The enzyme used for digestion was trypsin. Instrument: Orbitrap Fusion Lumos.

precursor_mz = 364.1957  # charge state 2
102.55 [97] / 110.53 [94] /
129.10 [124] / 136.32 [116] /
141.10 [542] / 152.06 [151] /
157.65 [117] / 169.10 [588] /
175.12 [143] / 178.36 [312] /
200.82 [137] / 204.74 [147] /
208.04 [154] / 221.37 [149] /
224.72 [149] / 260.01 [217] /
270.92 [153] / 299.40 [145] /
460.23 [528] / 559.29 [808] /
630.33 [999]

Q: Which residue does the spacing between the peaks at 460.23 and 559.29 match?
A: Observed 99.06, residue mass 99.07, matched to valine (V).

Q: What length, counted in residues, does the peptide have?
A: A total of 7 residues.

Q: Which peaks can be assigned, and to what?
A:
ion	m/z
y1 +R	175.12
y4 +GNN	460.23
y5 +V	559.29
y6 +A	630.33
b2 +PA	169.10
a2	141.10

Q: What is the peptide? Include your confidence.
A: PAVGNNR, probability 0.98

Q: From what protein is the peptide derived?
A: Large ribosomal subunit protein bL28 (rpmB, Q9KVC8), residues 12 to 18.